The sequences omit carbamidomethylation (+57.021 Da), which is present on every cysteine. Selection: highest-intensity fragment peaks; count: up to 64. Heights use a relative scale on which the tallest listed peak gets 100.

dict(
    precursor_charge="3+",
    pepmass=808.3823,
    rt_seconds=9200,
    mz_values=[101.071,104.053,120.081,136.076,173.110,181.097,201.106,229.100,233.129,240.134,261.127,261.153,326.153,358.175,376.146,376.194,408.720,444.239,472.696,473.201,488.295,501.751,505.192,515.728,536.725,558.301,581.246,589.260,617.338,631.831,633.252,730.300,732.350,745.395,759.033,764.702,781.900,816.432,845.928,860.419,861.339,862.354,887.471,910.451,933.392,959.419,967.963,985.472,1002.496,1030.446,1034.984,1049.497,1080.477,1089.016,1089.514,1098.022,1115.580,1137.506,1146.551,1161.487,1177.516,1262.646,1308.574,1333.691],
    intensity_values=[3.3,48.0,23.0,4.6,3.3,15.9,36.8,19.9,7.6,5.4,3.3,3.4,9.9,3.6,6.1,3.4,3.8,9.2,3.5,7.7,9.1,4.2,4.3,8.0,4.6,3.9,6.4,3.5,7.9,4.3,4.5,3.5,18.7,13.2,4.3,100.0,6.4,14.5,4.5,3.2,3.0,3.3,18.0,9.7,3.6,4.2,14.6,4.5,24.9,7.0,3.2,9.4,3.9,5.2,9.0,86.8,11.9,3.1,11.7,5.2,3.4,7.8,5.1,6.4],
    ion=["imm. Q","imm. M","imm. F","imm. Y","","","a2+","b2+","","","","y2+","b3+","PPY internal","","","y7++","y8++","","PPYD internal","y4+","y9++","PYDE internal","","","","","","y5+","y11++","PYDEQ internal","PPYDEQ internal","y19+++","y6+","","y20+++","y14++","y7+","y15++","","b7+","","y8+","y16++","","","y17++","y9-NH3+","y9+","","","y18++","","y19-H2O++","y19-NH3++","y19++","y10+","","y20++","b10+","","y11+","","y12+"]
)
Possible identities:
1. MPPYDEQTQAFIDAAQEARNK (prob. 99%)
Calculated mass: 2422.1223 Da
Matched intensity: 83%
Cleavages seen: 17 of 20
Protein: Glucosidase 2 subunit beta (PRKCSH, P14314)
Position in protein: 356-376
Species: Homo sapiens
Observed mass: 2422.125 Da
Order not shown by the fragments: T8-Q9, A18-R19, N20-K21

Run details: organism=Homo sapiens. The enzyme used for digestion was trypsin. Fragmentation by HCD.